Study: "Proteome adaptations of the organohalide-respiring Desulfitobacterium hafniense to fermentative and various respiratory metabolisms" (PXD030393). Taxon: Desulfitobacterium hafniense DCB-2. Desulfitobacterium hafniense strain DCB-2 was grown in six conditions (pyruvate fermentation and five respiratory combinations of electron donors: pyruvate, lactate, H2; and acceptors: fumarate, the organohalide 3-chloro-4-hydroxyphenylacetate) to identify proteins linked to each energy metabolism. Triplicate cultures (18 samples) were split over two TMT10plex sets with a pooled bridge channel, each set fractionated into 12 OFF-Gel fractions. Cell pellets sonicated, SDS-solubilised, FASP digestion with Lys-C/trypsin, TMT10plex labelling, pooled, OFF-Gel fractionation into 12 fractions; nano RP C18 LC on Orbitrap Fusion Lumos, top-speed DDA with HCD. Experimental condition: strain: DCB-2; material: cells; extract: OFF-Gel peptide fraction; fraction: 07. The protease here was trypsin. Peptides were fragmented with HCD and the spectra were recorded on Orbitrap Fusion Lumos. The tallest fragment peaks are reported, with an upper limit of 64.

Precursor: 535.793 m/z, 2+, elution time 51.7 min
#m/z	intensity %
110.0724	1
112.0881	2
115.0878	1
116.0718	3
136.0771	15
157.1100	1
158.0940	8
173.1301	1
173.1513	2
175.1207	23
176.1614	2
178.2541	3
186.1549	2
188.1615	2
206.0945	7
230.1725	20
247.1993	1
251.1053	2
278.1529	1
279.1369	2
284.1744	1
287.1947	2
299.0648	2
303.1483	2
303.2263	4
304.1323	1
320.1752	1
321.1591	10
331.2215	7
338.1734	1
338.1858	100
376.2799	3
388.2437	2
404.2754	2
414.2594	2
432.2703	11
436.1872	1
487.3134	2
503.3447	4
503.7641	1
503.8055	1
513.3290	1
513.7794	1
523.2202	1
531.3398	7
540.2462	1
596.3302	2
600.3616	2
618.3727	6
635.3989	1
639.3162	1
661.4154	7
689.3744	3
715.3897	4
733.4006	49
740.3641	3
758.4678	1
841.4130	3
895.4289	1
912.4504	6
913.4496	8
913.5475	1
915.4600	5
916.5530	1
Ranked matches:
1. [+229.1629]-TTVSDYR (0.99)
Modified residues: a TMT 6/10/11-plex tag on the N-terminus | Chemical formula: C43[13C]4H76N11[15N]O16 | Calculated monoisotopic mass: 1069.5607 Da | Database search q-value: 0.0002 | Taxon: Desulfitobacterium hafniense | Observed mass: 1069.571 Da
Peak annotations: 175.1207 [y1] | 338.1858 [y2] | 540.2462 [y4] | 639.3162 [y5] | 740.3641 [y6] | 331.2215 [b1] | 432.2703 [b2] | 531.3398 [b3] | 618.3727 [b4] | 733.4006 [b5] | 157.1100 [y1-H2O] | 158.0940 [y1-NH3] | 320.1752 [y2-H2O] | 321.1591 [y2-NH3] | 436.1872 [y3-NH3] | 523.2202 [y4-NH3] | 414.2594 [b2-H2O] | 513.3290 [b3-H2O] | 600.3616 [b4-H2O] | 715.3897 [b5-H2O] | 303.2263 [a1] | 404.2754 [a2] | 503.3447 [a3] | 112.0881 [immonium R-NH3] | 136.0771 [immonium Y] | 230.1725 [tag ion]